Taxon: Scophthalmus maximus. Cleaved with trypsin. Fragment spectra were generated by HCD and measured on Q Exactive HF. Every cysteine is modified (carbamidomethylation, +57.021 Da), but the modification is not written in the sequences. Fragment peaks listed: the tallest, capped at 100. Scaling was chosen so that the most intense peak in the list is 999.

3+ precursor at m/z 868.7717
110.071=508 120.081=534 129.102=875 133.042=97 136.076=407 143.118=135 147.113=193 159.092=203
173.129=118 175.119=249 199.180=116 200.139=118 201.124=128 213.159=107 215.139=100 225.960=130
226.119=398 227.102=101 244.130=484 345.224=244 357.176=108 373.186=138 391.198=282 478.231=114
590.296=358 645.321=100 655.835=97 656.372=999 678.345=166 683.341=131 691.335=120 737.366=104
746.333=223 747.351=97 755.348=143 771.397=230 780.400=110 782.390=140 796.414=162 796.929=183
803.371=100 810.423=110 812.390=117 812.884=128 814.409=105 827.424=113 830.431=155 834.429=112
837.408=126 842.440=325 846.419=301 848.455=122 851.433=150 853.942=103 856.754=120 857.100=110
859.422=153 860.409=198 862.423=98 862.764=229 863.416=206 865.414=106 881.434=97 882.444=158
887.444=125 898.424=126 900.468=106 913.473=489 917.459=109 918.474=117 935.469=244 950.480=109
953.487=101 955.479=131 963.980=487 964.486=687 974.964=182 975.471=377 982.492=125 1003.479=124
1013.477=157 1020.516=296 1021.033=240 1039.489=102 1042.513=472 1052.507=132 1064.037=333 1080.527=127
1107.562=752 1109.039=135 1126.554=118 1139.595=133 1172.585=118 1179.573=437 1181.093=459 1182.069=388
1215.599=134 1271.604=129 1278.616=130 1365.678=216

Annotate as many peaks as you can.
[(656.372, "y6"), (1107.562, "y21++"), (964.486, "y18++ 13C"), (120.081, "imm F"), (110.071, "imm H"), (913.473, "y9"), (963.980, "y18++"), (244.130, "b2"), (1042.513, "y10"), (1181.093, "y22++"), (1179.573, "y11"), (136.076, "imm Y"), (226.119, "b2-H2O"), (975.471, "b18++ 13C"), (590.296, "y11++"), (1064.037, "y20++"), (842.440, "y8"), (846.419, "b15++"), (1020.516, "y19++"), (391.198, "b3"), (175.119, "y1"), (345.224, "y3"), (935.469, "y17++"), (771.397, "y7"), (862.764, "parent-H2O+++"), (1365.678, "y13"), (974.964, "b18++"), (678.345, "b6"), (796.414, "y15++"), (830.431, "y23+++"), (373.186, "b3-H2O"), (1215.599, "b23++"), (955.479, "y18-NH3++"), (683.341, "y13++"), (201.124, "SL internal"), (837.408, "b15-H2O++"), (898.424, "b8"), (1172.585, "y22-NH3++"), (173.129, "SL-CO internal"), (1126.554, "b10"), (478.231, "b4"), (917.459, "b17++"), (853.942, "y16++"), (227.102, "b2-NH3")]

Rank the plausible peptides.
DKFSSLGYDLLSVHEAADPVDAVR [secure]